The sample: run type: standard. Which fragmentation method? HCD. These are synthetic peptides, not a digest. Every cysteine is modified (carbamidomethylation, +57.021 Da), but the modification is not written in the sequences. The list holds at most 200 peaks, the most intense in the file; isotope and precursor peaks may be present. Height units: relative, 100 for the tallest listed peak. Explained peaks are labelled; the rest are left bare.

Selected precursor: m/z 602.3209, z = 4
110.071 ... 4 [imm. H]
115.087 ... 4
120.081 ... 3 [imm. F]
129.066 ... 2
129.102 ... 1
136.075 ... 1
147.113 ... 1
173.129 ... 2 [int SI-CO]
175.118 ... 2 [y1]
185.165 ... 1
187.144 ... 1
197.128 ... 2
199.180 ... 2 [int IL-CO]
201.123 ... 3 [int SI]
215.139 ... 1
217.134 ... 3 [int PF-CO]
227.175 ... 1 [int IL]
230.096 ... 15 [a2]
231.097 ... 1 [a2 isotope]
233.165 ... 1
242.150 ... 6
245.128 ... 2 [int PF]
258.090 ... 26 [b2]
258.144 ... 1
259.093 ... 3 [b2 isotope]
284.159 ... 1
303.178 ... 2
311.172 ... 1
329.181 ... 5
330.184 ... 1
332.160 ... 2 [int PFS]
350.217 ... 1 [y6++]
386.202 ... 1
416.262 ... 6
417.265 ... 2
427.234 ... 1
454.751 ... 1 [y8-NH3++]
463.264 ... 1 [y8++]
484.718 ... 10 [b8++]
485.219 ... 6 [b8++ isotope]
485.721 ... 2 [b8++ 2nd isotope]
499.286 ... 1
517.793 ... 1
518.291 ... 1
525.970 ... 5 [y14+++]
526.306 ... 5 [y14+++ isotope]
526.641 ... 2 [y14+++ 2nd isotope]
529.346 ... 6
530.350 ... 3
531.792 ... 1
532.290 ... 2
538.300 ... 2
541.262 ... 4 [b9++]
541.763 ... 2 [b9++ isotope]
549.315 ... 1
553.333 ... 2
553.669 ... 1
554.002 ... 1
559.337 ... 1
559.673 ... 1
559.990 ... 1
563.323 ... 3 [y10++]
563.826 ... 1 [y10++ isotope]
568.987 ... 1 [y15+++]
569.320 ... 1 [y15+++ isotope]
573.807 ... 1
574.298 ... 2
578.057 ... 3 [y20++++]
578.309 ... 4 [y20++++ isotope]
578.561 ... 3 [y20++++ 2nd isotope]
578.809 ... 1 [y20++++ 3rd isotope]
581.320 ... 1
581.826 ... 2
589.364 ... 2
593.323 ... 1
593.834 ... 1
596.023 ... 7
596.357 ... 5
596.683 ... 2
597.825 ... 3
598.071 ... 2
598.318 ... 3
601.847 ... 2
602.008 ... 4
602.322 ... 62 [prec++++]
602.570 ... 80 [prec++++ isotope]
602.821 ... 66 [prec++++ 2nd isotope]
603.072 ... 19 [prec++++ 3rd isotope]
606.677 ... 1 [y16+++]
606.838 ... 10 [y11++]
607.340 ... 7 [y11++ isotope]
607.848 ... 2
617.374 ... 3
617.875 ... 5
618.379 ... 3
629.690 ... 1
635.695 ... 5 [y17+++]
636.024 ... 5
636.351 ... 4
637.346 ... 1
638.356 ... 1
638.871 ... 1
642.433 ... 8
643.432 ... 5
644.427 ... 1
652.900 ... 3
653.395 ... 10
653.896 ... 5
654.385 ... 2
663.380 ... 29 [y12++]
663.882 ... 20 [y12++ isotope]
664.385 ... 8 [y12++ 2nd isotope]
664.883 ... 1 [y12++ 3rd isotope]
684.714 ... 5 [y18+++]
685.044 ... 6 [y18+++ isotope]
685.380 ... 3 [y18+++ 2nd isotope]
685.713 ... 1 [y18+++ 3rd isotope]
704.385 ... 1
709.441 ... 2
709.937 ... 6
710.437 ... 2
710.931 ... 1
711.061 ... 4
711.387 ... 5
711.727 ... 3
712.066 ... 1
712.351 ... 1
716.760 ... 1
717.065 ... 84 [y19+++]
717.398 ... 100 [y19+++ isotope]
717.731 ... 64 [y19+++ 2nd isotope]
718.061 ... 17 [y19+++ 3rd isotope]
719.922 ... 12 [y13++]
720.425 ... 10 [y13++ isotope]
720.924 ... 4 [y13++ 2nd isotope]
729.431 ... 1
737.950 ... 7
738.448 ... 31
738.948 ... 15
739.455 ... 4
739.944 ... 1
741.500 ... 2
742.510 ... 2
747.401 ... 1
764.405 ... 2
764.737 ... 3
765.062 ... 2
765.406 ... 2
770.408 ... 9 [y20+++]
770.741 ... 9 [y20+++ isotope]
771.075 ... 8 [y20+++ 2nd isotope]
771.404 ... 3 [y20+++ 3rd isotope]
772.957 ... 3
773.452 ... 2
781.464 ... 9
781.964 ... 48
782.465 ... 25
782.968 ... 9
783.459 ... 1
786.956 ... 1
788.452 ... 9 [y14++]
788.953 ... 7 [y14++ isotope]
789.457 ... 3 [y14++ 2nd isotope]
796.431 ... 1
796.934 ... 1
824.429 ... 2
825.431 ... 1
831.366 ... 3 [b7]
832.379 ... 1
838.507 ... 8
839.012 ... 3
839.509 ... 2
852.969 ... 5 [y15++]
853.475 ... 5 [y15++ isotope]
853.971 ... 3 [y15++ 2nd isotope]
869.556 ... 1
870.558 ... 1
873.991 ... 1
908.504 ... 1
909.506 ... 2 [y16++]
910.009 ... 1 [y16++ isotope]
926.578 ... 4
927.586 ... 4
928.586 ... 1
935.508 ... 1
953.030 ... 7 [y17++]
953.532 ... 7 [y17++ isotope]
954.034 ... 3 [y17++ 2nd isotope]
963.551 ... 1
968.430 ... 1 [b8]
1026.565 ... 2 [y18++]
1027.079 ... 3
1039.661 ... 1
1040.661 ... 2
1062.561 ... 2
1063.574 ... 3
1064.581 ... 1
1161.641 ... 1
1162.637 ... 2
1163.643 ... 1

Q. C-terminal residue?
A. That is arginine (R).

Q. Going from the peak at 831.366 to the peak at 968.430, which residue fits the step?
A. They sit 137.064 apart, and that matches histidine (H) (residue mass 137.059).

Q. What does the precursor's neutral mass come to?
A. 2405.254 Da, obtained as 4 × (m/z − 1.00728).

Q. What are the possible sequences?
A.
#1 PCPFSIEHILSSLPERSLPAR (99%)